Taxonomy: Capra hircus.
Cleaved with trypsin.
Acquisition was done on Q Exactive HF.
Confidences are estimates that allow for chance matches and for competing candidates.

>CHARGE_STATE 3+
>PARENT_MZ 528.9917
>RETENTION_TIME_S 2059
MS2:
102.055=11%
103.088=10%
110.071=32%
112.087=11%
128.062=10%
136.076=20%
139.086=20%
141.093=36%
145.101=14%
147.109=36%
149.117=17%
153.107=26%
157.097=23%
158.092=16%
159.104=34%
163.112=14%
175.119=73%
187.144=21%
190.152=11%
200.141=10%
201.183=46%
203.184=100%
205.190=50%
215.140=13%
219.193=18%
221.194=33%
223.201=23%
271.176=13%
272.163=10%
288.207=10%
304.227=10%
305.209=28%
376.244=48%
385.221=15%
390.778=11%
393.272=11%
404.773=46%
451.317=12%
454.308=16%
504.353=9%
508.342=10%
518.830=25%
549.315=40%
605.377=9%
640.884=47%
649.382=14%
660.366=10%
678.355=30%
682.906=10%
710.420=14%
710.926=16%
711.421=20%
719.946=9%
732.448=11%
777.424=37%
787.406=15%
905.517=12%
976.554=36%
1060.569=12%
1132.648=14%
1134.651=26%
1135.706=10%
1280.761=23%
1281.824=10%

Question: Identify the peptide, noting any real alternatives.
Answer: (+304.21)-AK(+304.21)VEFNIR
Estimated probability: 0.99
Other contenders: none in contention

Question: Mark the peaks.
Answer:
- 102.06: immonium E
- 112.09: immonium R-NH3
- 158.09: y1-NH3
- 175.12: y1
- 271.18: y2-NH3
- 288.21: y2
- 376.24: b1
- 385.22: y3-NH3
- 404.77: b2²⁺
- 454.31: b3²⁺
- 518.83: b4²⁺
- 549.32: y4
- 605.38: y7²⁺
- 640.88: b6-NH3²⁺
- 649.38: b6²⁺
- 678.36: y5
- 777.42: y6
- 1280.76: b6-NH3

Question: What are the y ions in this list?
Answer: y1, y2, y4, y5, y6 and y7.

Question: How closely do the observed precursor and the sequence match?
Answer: The error is -4.8 ppm, given a calculated m/z of 528.9942.